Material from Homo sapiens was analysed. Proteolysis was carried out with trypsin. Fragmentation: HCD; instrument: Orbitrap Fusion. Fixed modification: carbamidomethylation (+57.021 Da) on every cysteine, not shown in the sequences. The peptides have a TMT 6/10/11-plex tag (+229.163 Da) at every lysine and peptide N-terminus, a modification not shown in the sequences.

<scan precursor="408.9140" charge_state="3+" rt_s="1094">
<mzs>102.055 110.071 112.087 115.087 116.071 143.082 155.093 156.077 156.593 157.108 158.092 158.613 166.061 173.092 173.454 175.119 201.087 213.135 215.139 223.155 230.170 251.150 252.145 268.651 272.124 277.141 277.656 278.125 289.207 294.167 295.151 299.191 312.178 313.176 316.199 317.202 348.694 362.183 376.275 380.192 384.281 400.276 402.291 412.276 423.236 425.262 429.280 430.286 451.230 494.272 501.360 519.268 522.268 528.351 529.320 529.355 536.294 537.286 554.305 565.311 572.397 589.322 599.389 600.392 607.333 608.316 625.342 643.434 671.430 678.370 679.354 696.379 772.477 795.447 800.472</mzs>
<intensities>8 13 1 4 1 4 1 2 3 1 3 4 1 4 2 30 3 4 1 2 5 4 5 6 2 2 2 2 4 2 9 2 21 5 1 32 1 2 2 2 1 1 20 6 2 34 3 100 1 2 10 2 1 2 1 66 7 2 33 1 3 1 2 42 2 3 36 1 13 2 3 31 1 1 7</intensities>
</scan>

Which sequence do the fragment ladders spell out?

Given a precursor m/z of 408.9140 and a charge of 3+, the neutral mass equals 1223.720 Da.

y series, reading in from the C-terminus, initial value water plus a proton (19.018):
y1 175.119: +156.101 = R
y2 312.178: +137.059 = H
y3 425.262: +113.084 = L/I
y4 554.305: +129.043 = E
y5 625.342: +71.037 = A
y6 696.379: +71.037 = A
y7 795.447: +99.068 = V
Taking the last y ion from MH+ leaves 429.28 = a mass that would fit L/I + S, or T + V, after taking off the terminal +229.16

From a start of one proton (1.007), the b ions read from the N-terminal end:
b1 317.202: +316.195 = S with the terminal +229.16
b2 430.286: +113.084 = L/I
b3 529.355: +99.069 = V
b4 600.392: +71.037 = A
b5 671.430: +71.038 = A
b6 800.472: +129.042 = E
Interval from the last b ion to the full peptide (MH+ less H2O): 406.24 = an unresolved gap

The peptide assignment is SLVAAELHR, for which the calculated mass is 1223.719 Da. The ladders do not distinguish L from I.

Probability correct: 0.99
Annotated peaks:
175.119	y1 +R
312.178	y2 +H
156.593	y2 2+
425.262	y3 +L
213.135	y3 2+
554.305	y4 +E
277.656	y4 2+
625.342	y5 +A
313.176	y5 2+
696.379	y6 +A
348.694	y6 2+
795.447	y7 +V
317.202	b1 +S
430.286	b2 +L
529.355	b3 +V
600.392	b4 +A
671.430	b5 +A
800.472	b6 +E
157.108	y1-H2O
158.092	y1-NH3
294.167	y2-H2O
295.151	y2-NH3
536.294	y4-H2O
268.651	y4-H2O 2+
607.333	y5-H2O
608.316	y5-NH3
678.370	y6-H2O
679.354	y6-NH3
412.276	b2-H2O
289.207	a1
402.291	a2
501.360	a3
572.397	a4
643.434	a5
772.477	a6
115.087	internal AA-CO
143.082	internal AA
173.092	internal AE-CO
201.087	internal AE
223.155	internal LH-CO
251.150	internal LH
272.124	internal AAE
362.183	internal ELH-H2O
380.192	internal ELH
451.230	internal AELH
102.055	immonium E
110.071	immonium H
112.087	immonium R-NH3
230.170	whole tag